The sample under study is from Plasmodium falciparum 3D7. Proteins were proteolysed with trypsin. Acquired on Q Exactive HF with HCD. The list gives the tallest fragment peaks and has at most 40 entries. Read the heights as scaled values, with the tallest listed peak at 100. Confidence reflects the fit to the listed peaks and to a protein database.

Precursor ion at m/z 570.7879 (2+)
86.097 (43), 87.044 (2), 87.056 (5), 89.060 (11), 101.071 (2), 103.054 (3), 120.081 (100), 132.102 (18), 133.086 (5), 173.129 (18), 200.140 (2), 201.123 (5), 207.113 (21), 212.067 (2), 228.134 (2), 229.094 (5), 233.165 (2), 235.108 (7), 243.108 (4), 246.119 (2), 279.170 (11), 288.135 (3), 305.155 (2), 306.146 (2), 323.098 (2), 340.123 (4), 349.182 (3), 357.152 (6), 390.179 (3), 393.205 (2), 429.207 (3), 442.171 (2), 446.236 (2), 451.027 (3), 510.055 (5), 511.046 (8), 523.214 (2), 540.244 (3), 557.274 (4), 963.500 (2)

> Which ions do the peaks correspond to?
132.102 = y_1, 279.170 = y_2, 201.123 = b_2, 429.207 = b_4, 540.244 = b_5-17, 173.129 = a_2, 200.140 = internal LN-28, 207.113 = internal SF-28, 228.134 = internal LN, 229.094 = internal NN, 235.108 = internal SF, 243.108 = internal NQ, 288.135 = internal FAS-18, 306.146 = internal FAS, 357.152 = internal NNQ, 390.179 = internal NQF, 86.097 = immonium L/I, 87.056 = immonium N, 101.071 = immonium Q, 120.081 = immonium F

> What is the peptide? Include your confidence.
SLNNQFASFI (0.99)

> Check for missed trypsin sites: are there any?
No site was missed.